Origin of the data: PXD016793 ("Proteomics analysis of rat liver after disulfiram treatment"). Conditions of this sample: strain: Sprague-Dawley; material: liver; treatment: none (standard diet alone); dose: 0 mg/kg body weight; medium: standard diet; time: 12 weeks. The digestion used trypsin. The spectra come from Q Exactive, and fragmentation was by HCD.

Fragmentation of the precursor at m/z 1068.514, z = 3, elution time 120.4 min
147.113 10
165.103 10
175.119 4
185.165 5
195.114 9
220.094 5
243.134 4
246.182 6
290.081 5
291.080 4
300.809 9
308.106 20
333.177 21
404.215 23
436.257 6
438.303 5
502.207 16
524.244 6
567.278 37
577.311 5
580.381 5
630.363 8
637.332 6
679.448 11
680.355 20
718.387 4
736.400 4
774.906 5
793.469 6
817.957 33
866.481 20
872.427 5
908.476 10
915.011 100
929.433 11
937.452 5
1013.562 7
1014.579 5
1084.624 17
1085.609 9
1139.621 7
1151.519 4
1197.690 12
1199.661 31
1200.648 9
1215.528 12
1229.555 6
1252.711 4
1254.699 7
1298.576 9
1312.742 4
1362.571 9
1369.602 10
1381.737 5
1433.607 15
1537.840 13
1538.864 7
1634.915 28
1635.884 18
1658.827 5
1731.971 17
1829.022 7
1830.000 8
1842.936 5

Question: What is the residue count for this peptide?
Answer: 30 amino acid residues.

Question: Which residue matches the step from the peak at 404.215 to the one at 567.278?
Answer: Subtraction gives 163.063, which matches the residue mass of tyrosine (Y) (163.063).

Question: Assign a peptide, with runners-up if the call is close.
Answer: KPVIAAVNGYALGGGC(cam)ELAM(ox)M(ox)C(cam)DIIYAGEK [99%]

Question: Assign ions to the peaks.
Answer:
y1 147.113
y3 333.177
y4 404.215
b4 438.303
y5 567.278
b6 580.381
b7 679.448
y6 680.355
y8 908.476
b10 1013.562
b11 1084.624
b12 1197.690
y10 1215.528
b13 1254.699
y11-CH4SO 1298.576
y11 1362.571
y12-CH4SO 1369.602
y12 1433.607
Likely also present: FC(cam)PPPPQIPNAQVIETTVK, 2+, precursor 1068.56. Ions: y2 246.182, b2 308.106, b4 502.207, b8 937.452, y11 1199.661, y12 1312.742, y15 1634.915, y16 1731.971, y17 1829.022